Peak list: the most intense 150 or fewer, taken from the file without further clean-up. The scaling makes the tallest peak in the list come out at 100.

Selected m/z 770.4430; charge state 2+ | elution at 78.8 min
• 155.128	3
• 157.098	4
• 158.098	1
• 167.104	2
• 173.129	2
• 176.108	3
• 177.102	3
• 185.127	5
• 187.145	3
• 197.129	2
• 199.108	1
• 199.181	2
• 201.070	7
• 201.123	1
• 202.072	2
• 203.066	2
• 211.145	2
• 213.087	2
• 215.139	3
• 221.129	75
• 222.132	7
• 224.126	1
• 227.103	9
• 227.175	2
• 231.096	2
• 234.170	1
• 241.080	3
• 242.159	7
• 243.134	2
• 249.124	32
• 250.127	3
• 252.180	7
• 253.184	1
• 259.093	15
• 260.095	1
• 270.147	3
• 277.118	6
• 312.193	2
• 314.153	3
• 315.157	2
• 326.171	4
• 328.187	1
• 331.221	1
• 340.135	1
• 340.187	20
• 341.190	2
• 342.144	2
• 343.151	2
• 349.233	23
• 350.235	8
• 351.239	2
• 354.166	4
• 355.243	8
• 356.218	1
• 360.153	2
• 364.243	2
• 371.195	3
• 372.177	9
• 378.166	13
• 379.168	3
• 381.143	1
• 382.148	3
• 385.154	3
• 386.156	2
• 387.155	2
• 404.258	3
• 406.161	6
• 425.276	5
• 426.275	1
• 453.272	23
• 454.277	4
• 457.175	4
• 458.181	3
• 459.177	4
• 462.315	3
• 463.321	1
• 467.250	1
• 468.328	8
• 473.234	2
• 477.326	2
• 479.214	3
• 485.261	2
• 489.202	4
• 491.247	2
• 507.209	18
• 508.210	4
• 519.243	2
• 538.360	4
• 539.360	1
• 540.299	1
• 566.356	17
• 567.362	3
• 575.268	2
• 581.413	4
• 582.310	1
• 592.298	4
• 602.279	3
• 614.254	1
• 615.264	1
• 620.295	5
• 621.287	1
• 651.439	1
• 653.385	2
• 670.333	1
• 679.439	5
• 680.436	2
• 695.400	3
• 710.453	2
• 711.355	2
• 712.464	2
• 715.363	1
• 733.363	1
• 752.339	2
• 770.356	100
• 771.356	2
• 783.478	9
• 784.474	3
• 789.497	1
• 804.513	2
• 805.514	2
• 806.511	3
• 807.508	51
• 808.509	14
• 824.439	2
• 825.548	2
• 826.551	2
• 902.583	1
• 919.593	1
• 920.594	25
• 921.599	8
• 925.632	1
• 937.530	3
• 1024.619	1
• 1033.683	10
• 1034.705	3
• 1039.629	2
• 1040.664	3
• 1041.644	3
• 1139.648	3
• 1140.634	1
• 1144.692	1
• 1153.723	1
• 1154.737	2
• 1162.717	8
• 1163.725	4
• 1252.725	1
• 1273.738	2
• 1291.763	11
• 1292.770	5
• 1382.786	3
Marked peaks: 155.128: y1, 173.129: int. IS-CO, 199.108: int. PE-CO, 199.181: int. IL-CO, 201.123: int. IS, 211.145: int. LP, 215.139: int. EI-CO, 221.129: a2, 222.132: a2+i, 227.103: int. PE, 227.175: int. IL, 231.096: int. EE-CO, 241.080: int. EE-H2O, 242.159: y2, 243.134: int. EI, 249.124: b2, 250.127: b2+i, 259.093: int. EE, 260.095: int. EE+i, 277.118: int. FE, 340.187: int. LPE, 341.190: int. LPE+i, 354.166: int. EEI-H2O, 355.243: y3, 356.218: int. EIL, 360.153: b3-H2O, 372.177: int. EEI, 378.166: b3, 379.168: b3+i, 404.258: y7²⁺, 406.161: int. FEE, 453.272: int. EILP, 454.277: int. EILP+i, 468.328: y4, 479.214: a4, 485.261: int. EEIL, 489.202: b4-H2O, 507.209: b4, 508.210: b4+i, 519.243: int. FEEI, 566.356: int. PEIII, 567.362: int. PEIII+i, 581.413: y5, 592.298: a5, 602.279: b5-H2O, 620.295: b5, 653.385: int. PEIIIS, 710.453: y6, 715.363: b6-H2O, 789.497: y7-H2O, 807.508: y7, 808.509: y7+i, 902.583: y8-H2O, 920.594: y8, 921.599: y8+i, 1033.683: y9, 1162.717: y10, 1163.725: y10+i, 1291.763: y11, 1292.770: y11+i
Possible identities:
* TFEEILPEIIISK[Label:13C(6)15N(2)] | 99%
PTMs: a heavy SILAC label on K13 | Calculated monoisotopic mass: 1538.8687 Da | Explained intensity: 60% | Backbone bonds with an ion: 11 of 12 | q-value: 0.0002 | Protein: Serine/threonine-protein kinase haspin (HASPIN, Q8TF76) | Location: 528-540 | Species: Homo sapiens | Observed mass: 1538.871 Da

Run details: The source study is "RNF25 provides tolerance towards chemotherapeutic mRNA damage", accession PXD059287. Species of origin: Homo sapiens. The study asks how cells tolerate RNA damage caused by the chemotherapeutic nucleoside analogue azacytidine, and identifies RNF25 as a resistance factor and GCN1/GCN2 as mediators of the integrated stress response. Triple-SILAC-labelled HAP1 cells of different genotypes (control AAVS, RNF25, GCN1 or GCN2 knockout) were treated with cytidine or azacytidine for 4 hours. Labels were pooled, and ubiquitylome (diGly) and phosphoproteome enrichments were analysed. Conditions of this sample: strain: HAP1; material: cells; dose: 5 µM; time: 4 hours; extract: diGly (ubiquitin remnant) peptide enrichment. The enzyme used for digestion was trypsin. Instrument: Q Exactive Plus (fragmentation by HCD).